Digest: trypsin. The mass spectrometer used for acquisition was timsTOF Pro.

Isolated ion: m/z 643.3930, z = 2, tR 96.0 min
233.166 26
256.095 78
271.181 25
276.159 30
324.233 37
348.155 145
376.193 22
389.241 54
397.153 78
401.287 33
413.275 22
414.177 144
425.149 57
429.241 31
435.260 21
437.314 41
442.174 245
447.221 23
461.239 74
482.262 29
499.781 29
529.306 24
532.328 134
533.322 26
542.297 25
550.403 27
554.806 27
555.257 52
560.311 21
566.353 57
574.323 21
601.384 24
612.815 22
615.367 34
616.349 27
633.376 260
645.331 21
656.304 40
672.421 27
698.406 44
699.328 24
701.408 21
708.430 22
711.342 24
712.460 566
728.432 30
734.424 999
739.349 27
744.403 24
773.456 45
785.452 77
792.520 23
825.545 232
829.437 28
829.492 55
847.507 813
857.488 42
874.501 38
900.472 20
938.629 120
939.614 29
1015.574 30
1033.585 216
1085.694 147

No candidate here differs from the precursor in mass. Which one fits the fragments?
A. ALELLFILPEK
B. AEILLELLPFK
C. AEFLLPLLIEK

Choose C, AEFLLPLLIEK. For the b and y ions, the match counts are 1 for A, 1 for B and 9 for C.

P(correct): 0.99
Fragment assignments:
389.241 y3
712.460 y6
825.545 y7
413.275 y7^2
938.629 y8
1085.694 y9
348.155 b3
461.239 b4
574.323 b5
437.314 LLPL internal
566.353 PLLIE internal